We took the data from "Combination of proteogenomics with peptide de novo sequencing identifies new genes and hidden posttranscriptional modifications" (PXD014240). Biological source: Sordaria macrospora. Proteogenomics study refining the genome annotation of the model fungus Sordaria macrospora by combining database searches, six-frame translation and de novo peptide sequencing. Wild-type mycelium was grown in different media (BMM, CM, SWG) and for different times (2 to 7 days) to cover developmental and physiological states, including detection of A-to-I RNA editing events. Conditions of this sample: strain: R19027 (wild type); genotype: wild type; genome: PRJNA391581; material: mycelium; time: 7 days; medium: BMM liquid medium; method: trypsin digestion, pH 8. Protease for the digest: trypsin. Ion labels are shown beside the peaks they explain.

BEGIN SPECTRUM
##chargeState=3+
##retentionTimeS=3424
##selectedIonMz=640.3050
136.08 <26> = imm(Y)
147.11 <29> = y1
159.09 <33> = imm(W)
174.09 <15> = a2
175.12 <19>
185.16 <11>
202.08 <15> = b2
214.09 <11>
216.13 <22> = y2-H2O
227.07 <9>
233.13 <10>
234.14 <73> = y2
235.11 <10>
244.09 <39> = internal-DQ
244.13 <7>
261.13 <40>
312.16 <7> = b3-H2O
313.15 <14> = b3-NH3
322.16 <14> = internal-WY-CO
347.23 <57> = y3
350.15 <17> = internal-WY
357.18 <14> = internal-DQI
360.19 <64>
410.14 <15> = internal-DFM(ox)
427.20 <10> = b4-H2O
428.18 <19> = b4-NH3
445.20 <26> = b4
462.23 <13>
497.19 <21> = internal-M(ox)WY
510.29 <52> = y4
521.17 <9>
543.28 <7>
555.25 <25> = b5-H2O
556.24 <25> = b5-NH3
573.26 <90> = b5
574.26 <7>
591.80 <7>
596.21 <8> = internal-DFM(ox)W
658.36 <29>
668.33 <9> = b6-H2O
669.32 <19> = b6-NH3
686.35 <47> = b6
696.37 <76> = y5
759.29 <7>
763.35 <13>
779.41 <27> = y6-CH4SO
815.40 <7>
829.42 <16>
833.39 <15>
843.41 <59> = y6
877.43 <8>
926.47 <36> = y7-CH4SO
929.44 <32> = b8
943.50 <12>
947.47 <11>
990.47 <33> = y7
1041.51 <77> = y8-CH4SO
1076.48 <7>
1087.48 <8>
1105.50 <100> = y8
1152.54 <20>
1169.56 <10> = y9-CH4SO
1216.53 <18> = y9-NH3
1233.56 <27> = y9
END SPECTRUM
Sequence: NSKDQIQDFM(ox)WYLSK [0.99]
Molecular formula: C86H127N21O27S
Theoretical neutral mass: 1917.8931 Da
Source protein: HAM1-like N-terminal domain-containing protein (SMACR_08338, A0A8S8ZQS4)
Taxon: Sordaria macrospora